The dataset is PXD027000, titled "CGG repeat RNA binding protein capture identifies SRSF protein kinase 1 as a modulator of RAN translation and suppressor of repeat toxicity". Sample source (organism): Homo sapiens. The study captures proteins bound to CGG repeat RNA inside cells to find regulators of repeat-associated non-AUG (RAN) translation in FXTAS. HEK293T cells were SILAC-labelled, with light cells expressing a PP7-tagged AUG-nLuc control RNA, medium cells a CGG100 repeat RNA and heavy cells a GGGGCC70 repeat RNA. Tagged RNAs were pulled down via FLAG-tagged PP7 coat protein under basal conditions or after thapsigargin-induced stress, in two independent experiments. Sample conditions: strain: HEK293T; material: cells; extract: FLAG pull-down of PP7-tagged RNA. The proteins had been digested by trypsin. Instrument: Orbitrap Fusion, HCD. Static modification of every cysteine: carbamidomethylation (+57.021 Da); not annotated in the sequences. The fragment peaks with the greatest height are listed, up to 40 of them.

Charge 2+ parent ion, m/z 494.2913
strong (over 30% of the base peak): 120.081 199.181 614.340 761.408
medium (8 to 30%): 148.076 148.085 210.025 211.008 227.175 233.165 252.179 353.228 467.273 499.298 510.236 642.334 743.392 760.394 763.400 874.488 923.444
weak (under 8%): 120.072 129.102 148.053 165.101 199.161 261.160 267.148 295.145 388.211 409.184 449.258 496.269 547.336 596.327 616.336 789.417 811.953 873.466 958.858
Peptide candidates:
1. ILFFNTPK(+8) (prob. 99%)
Modifications: a heavy SILAC label on K8 | Elemental formula: C43[13C]6H74N8[15N]2O11 | Matched intensity: 70% | Backbone bonds with an ion: 6 of 7 | Protein match: 26S proteasome non-ATPase regulatory subunit 8 (PSMD8, P48556) | Location: 290-297 | Organism: Homo sapiens | Order not shown by the fragments: P7-K8
Peak annotations:
- immonium F, 120.08
- a2, 199.18
- b2, 227.18
- int LF-CO, 233.17
- y2, 252.18
- int LF, 261.16
- int FF-CO, 267.15
- int FF, 295.15
- y3, 353.23
- y4-H2O, 449.26
- y4, 467.27
- int FFNT, 510.24
- y5-H2O, 596.33
- y5, 614.34
- y6-H2O, 743.39
- y6, 761.41
- y7, 874.49